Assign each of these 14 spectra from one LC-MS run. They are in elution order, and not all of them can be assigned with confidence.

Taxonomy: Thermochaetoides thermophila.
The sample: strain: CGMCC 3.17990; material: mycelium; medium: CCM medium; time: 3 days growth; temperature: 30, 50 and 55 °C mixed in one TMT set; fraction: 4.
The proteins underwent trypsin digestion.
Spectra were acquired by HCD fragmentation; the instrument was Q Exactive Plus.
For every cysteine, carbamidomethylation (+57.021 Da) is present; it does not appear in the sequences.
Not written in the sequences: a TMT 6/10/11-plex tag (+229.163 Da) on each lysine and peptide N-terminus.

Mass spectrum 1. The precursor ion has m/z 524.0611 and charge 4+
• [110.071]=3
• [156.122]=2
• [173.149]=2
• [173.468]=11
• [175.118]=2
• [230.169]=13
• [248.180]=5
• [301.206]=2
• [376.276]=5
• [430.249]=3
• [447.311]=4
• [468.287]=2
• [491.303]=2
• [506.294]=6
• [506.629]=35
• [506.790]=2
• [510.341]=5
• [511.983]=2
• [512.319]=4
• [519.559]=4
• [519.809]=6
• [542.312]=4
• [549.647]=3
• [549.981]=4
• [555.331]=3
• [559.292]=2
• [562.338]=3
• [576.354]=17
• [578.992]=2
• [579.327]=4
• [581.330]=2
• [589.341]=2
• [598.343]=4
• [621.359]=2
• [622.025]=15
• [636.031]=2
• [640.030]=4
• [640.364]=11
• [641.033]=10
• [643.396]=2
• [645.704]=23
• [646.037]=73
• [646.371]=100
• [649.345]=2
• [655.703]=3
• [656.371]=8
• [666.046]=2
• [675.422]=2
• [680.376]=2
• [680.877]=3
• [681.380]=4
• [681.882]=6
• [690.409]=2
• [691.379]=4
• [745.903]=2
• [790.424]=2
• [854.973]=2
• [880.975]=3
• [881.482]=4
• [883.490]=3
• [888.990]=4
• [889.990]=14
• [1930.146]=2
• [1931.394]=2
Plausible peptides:
  AEEKKEDEAK, 0.95
Theoretical neutral mass: 2092.2187 Da
Intensity explained: 24%
Measured neutral mass: 2092.215 Da
Residues whose order the peaks leave open: K5-E6
Ion assignments: {"376.276": "y1", "447.311": "y2", "576.354": "y3", "691.379": "y4", "589.341": "y6²⁺", "512.319": "y7³⁺", "555.331": "y8³⁺", "598.343": "y9³⁺", "301.206": "b1", "430.249": "b2", "559.292": "b3", "468.287": "b6³⁺", "506.629": "b7³⁺", "549.647": "b8³⁺", "519.559": "prec-H2O⁴⁺", "519.809": "prec-NH3⁴⁺", "230.169": "cleaved tag", "549.981": "b8³⁺ M+1"}

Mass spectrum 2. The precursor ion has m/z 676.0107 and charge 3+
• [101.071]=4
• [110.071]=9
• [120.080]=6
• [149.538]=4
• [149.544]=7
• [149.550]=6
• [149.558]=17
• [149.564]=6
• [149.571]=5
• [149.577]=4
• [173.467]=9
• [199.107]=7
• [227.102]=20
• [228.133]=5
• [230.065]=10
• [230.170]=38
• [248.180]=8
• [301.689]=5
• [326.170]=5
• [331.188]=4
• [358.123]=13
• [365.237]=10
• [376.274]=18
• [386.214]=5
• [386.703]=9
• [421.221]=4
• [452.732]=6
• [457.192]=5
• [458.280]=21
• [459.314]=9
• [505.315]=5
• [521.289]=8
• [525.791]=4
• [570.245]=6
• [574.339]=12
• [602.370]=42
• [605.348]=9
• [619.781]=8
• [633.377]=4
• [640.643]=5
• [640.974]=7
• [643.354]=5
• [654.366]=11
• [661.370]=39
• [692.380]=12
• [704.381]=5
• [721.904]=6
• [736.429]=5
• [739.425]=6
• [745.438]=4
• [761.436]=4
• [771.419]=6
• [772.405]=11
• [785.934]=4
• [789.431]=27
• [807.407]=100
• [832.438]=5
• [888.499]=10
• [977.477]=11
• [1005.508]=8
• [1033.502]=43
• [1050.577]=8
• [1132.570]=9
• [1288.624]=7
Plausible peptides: no confident match
Measured neutral mass: 2025.010 Da

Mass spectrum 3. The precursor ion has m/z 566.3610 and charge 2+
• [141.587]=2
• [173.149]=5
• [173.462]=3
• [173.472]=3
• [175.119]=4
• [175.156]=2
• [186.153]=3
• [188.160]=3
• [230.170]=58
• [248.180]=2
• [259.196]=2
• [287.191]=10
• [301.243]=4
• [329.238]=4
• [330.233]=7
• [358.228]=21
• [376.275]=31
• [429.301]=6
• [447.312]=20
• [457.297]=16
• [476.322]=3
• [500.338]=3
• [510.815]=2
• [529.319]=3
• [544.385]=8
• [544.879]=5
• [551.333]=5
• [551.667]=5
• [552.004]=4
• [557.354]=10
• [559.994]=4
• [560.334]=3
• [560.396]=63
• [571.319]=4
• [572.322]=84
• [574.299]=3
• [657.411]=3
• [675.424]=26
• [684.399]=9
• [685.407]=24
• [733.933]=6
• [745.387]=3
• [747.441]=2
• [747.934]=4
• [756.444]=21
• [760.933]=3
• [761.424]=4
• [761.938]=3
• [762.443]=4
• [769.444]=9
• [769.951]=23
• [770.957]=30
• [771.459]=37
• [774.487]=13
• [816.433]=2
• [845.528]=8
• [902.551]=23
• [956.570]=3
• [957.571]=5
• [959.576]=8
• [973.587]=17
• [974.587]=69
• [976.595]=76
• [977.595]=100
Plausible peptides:
  GAVDLAK, 0.95
Theoretical neutral mass: 1130.7065 Da
Intensity explained: 44%
Measured neutral mass: 1130.707 Da
Residues whose order the peaks leave open: none
Ion assignments: {"376.275": "y1", "447.312": "y2", "560.396": "y3", "675.424": "y4", "774.487": "y5", "845.528": "y6", "287.191": "b1", "358.228": "b2", "457.297": "b3", "572.322": "b4", "685.407": "b5", "756.444": "b6", "657.411": "y4-H2O", "259.196": "a1", "330.233": "a2", "429.301": "a3", "557.354": "prec-H2O²⁺", "230.170": "cleaved tag"}

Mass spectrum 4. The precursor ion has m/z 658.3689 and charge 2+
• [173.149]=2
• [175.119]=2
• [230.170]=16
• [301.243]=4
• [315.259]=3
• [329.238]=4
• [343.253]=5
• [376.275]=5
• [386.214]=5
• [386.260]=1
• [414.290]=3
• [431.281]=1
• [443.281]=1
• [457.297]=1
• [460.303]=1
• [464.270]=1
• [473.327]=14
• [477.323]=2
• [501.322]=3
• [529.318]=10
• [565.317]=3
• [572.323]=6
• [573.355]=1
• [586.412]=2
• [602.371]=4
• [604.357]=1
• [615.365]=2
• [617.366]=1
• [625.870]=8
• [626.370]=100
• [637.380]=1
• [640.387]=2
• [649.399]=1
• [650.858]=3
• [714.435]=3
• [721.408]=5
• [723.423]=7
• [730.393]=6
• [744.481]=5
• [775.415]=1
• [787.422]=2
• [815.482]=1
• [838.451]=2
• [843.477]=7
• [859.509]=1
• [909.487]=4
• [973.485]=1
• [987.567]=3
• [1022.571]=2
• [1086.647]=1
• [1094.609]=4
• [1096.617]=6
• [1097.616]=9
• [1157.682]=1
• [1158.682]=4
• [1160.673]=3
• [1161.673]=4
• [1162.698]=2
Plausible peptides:
  LADM(ox)YTK, 0.90
Theoretical neutral mass: 1314.7259 Da
Intensity explained: 55%
Measured neutral mass: 1314.723 Da
Residues whose order the peaks leave open: none
Ion assignments: {"376.275": "y1", "477.323": "y2", "640.387": "y3", "787.422": "y4", "973.485": "y6", "343.253": "b1", "414.290": "b2", "529.318": "b3", "723.423": "y4-CH4SO", "838.451": "y5-CH4SO", "909.487": "y6-CH4SO", "775.415": "b5-CH4SO", "315.259": "a1", "501.322": "a3", "626.370": "prec-CH4SO²⁺", "230.170": "cleaved tag"}
Probably mixed in: VGADSALPK [z=2] - b2 386.260, b3 457.297, y2 473.327, b4 572.323, y3 586.412, b6 730.393, y5 744.481, b7 843.477, y6 859.509, y8 987.567

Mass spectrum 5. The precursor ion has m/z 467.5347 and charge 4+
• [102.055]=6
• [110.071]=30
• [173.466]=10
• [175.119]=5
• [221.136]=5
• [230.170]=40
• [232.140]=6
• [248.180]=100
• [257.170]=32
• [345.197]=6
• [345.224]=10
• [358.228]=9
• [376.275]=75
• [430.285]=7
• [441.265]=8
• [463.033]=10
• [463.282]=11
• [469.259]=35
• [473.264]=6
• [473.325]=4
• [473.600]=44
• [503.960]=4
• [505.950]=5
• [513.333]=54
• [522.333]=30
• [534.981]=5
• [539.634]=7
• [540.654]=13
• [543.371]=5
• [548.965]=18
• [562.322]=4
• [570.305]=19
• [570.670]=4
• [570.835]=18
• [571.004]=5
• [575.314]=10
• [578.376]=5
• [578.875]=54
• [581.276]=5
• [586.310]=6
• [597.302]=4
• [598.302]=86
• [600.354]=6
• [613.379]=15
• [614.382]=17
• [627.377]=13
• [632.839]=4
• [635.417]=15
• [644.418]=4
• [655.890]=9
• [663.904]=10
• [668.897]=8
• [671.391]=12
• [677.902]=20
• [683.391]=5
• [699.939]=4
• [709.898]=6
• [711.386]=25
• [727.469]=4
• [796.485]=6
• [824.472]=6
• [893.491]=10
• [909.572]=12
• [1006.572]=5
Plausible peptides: unknown
Measured neutral mass: 1866.110 Da

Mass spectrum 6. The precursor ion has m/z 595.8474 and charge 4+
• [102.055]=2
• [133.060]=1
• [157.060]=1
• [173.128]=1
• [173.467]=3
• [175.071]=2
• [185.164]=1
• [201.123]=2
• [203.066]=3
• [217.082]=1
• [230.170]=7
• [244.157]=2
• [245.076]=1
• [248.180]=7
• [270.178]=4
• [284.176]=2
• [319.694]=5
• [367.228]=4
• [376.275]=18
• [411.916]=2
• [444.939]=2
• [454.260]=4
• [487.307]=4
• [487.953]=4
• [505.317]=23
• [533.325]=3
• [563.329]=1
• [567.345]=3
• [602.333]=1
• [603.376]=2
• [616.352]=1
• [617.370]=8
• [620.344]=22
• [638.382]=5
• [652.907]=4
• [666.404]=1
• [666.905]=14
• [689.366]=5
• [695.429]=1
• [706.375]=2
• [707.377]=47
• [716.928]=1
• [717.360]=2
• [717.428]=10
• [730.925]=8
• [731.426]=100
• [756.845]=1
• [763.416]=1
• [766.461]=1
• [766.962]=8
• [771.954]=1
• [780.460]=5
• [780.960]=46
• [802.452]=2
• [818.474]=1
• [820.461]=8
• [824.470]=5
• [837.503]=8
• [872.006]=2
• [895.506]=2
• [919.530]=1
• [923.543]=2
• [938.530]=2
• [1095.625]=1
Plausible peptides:
  LEVPQPFKYSIDEK, 0.85
  another sequence or form, 0.15
Theoretical neutral mass: 2379.3658 Da
Intensity explained: 32%
Measured neutral mass: 2379.360 Da
Residues whose order the peaks leave open: L1-Y9
Ion assignments: {"376.275": "y1", "505.317": "y2", "620.344": "y3", "820.461": "y5", "780.960": "b9²⁺", "824.470": "b10²⁺", "938.530": "b12²⁺", "487.307": "y2-H2O", "244.157": "y2-H2O²⁺", "602.333": "y3-H2O", "802.452": "y5-H2O", "771.954": "b9-H2O²⁺", "872.006": "b11-H2O²⁺", "102.055": "imm. E", "230.170": "cleaved tag"}

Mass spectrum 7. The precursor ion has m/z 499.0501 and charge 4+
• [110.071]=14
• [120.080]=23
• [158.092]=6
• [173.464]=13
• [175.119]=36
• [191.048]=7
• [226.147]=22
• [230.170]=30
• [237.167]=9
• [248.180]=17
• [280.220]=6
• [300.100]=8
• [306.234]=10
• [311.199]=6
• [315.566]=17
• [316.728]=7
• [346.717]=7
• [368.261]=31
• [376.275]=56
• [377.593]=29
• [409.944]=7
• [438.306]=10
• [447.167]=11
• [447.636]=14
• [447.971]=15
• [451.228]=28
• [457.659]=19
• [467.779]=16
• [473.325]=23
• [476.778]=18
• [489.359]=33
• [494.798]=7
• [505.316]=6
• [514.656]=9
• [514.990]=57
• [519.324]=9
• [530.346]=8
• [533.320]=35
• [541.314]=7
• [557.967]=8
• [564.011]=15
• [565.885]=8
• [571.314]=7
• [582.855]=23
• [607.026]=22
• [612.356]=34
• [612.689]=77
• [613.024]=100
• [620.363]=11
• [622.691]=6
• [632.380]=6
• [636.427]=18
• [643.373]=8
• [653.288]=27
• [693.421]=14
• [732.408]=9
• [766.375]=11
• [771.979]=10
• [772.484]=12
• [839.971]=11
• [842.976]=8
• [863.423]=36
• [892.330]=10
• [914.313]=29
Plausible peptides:
  KKWPLSDFER, 0.90
Theoretical neutral mass: 1992.1765 Da
Intensity explained: 34%
Measured neutral mass: 1992.171 Da
Residues whose order the peaks leave open: K1-K2, S6-D7
Ion assignments: {"175.119": "y1", "451.228": "y3", "653.288": "y5", "766.375": "y6", "863.423": "y7", "315.566": "b2³⁺", "565.885": "b3²⁺", "377.593": "b3³⁺", "409.944": "b4³⁺", "447.636": "b5³⁺", "771.979": "b7²⁺", "514.990": "b7³⁺", "564.011": "b8³⁺", "607.026": "b9³⁺", "158.092": "y1-NH3", "494.798": "prec-NH3⁴⁺", "120.080": "imm. F", "230.170": "cleaved tag", "447.971": "b5³⁺ M+1", "772.484": "b7²⁺ M+1"}

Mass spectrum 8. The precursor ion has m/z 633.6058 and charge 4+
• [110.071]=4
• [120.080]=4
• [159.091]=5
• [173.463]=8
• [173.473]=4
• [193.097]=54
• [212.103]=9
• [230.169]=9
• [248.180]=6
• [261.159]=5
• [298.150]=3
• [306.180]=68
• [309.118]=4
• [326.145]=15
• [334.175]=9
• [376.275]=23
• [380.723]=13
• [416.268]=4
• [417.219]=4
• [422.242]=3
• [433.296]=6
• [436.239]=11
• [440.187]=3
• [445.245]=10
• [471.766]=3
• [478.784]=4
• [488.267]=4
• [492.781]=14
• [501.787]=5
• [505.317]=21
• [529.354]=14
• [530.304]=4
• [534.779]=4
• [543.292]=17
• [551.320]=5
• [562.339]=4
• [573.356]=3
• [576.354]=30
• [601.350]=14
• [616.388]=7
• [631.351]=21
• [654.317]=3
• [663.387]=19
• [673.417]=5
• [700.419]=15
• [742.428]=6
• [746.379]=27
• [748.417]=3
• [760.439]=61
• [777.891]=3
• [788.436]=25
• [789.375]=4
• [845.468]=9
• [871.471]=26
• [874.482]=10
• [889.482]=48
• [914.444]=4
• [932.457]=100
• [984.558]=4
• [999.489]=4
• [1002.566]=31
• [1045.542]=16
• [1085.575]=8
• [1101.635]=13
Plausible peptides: unassigned
Measured neutral mass: 2530.394 Da

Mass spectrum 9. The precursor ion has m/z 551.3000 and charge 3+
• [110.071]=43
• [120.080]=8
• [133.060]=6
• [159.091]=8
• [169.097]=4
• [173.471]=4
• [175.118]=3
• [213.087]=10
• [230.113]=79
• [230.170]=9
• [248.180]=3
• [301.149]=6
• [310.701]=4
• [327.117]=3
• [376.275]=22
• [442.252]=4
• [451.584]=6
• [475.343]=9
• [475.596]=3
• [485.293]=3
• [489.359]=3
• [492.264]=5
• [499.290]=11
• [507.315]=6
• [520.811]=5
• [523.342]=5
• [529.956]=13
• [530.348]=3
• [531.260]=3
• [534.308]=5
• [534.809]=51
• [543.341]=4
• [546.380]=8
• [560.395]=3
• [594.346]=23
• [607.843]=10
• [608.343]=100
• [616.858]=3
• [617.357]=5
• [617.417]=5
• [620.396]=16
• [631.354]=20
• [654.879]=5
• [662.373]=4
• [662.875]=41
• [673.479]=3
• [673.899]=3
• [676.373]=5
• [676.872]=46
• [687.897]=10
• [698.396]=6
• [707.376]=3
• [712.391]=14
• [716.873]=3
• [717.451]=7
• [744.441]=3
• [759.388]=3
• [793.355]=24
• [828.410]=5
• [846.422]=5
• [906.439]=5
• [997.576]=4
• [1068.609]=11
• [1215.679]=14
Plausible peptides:
  DGEFDIEAAVK, 0.90
Theoretical neutral mass: 1650.8870 Da
Intensity explained: 12%
Measured neutral mass: 1650.878 Da
Residues whose order the peaks leave open: D1-E3, F4-D5
Ion assignments: {"376.275": "y1", "475.343": "y2", "546.380": "y3", "617.417": "y4", "531.260": "b3", "793.355": "b5", "906.439": "b6", "120.080": "imm. F", "230.170": "cleaved tag"}

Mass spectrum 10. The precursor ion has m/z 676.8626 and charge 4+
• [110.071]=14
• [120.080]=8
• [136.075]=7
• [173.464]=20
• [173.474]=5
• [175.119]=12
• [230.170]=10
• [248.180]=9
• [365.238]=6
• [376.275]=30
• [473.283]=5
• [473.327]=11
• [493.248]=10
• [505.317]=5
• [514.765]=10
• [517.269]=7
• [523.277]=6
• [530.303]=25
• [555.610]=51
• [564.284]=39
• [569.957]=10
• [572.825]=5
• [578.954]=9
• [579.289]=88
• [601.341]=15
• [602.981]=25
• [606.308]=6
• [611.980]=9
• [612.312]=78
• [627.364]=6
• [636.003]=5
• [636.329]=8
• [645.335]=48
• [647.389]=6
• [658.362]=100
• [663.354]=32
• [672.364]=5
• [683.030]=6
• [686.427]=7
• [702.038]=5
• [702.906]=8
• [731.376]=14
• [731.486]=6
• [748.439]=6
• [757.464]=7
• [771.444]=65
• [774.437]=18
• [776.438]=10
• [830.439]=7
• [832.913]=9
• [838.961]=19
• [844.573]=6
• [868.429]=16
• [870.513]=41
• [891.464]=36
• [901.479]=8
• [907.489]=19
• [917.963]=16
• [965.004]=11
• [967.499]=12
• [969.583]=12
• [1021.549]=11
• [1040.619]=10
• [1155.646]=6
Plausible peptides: no confident match
Measured neutral mass: 2703.421 Da

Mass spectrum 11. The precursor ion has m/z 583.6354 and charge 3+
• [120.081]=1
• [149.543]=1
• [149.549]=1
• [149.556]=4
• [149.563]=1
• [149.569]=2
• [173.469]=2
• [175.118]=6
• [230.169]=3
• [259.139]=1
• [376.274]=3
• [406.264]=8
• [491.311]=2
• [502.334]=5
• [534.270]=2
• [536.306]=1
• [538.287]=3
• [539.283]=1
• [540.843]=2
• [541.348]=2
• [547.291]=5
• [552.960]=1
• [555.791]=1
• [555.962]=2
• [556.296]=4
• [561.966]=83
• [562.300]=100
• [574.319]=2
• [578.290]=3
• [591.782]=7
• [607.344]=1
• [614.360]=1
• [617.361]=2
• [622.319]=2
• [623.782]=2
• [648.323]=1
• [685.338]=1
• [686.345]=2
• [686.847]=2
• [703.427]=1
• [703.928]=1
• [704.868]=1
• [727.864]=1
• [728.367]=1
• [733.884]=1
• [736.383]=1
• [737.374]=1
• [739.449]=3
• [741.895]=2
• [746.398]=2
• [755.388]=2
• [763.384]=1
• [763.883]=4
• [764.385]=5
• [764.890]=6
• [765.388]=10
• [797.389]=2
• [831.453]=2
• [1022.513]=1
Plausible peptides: unassigned
Measured neutral mass: 1747.884 Da

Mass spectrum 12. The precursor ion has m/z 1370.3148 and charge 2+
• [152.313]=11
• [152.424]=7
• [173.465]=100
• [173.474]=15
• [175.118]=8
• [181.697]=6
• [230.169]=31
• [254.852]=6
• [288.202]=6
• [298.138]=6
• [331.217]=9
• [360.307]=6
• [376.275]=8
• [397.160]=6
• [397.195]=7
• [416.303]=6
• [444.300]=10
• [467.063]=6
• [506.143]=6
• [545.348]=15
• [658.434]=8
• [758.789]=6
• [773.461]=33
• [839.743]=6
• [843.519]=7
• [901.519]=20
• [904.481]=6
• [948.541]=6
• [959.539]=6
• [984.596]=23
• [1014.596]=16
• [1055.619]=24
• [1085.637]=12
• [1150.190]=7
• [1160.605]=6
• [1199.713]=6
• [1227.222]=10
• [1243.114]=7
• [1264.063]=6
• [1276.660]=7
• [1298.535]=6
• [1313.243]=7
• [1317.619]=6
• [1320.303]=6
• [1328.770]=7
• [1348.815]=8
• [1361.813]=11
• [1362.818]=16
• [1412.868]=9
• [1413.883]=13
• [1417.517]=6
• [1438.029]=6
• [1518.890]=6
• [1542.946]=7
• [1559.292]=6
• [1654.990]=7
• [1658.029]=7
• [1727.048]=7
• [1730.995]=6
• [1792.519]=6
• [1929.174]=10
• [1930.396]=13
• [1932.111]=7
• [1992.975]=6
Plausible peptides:
  TLTLDQLALEKPTGANTLLLR, 0.99
Theoretical neutral mass: 2738.6312 Da
Intensity explained: 35%
Measured neutral mass: 2738.615 Da
Residues whose order the peaks leave open: L9-E10, P12-L19
Ion assignments: {"175.118": "y1", "288.202": "y2", "1055.619": "y10", "1412.868": "y11", "1654.990": "y13", "331.217": "b1", "444.300": "b2", "545.348": "b3", "658.434": "b4", "773.461": "b5", "901.519": "b6", "1014.596": "b7", "1085.637": "b8", "416.303": "a2", "1361.813": "prec-NH3²⁺", "230.169": "cleaved tag", "1413.883": "y11 M+1"}

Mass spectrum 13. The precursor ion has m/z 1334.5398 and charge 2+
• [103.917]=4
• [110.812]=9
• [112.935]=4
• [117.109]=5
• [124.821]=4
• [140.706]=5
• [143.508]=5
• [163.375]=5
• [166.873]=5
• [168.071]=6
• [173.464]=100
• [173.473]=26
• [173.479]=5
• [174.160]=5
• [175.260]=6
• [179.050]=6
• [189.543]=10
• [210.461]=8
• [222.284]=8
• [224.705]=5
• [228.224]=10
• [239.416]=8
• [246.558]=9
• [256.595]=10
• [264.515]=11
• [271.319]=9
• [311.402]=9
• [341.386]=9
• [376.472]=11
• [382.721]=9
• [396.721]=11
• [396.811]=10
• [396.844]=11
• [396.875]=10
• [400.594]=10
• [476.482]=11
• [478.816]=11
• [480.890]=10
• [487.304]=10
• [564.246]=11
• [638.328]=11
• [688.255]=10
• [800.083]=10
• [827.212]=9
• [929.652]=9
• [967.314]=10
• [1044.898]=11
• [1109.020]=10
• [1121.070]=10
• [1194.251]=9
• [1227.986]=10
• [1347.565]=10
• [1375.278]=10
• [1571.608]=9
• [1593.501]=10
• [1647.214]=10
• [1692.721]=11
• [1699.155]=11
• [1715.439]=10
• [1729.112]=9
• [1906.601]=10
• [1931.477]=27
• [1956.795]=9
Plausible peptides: unassigned
Measured neutral mass: 2667.065 Da

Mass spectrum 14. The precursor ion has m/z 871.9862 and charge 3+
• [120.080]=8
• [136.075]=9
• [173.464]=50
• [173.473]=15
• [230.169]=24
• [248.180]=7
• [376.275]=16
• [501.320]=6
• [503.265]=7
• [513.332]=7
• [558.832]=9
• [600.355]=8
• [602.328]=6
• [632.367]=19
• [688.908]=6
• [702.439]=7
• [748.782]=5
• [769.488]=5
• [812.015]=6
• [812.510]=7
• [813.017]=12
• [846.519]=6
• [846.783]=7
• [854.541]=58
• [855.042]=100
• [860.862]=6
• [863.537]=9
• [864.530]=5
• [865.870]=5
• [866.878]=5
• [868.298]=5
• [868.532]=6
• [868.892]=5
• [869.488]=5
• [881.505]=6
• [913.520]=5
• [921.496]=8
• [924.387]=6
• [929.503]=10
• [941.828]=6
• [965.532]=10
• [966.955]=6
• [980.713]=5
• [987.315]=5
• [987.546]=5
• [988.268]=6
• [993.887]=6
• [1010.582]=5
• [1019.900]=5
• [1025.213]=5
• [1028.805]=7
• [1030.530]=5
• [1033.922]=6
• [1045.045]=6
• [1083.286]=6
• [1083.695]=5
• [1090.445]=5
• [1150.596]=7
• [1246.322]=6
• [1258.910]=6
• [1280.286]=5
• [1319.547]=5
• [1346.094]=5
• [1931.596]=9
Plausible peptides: no confident match
Measured neutral mass: 2612.937 Da